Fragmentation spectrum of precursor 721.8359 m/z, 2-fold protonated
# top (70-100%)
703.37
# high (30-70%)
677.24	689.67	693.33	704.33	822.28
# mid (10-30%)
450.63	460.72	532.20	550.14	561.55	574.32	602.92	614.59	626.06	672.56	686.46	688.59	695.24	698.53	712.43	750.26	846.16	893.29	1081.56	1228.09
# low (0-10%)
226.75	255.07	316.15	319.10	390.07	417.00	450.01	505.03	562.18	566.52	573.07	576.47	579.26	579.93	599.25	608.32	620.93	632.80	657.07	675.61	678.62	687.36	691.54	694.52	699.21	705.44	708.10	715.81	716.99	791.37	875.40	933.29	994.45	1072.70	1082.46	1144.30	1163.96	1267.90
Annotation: 693.33 [y5+] | 822.28 [y6+] | 614.59 [y10++] | 893.29 [y7+] | 1081.56 [y9+] | 750.26 [b7+] | 532.20 [b5-H2O+] | 550.14 [b5+] | 994.45 [y8+] | 562.18 [y4-NH3+] | 450.01 [y3+] | 579.26 [y4+] | 694.52 [y5+ 13C] | 1082.46 [y9+ 13C] | 875.40 [y7-H2O+]
Call: ITFSTAENEM(+15.99)QR
Reliability: very strong
Molecular formula: C59H95N17O23S; Matched intensity: 27%; Backbone bonds with an ion: 8 of 11; Protein match: Cytidylate kinase (cmk, A0A2T5ILL2); Protein positions: 67-78; Observed mass: 1441.657 Da

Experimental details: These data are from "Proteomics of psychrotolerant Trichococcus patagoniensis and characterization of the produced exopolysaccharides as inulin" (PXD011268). Sample source (organism): Trichococcus patagoniensis. The sample: strain: DSM 18806T; material: cells; treatment: growth at 0 °C; extract: French press lysate, in-gel tryptic digest; fraction: gel slice d. The proteins had been digested by trypsin. Fragmentation by CID; spectra measured on LTQ Orbitrap. Fragment m/z values are accurate only to about 0.5.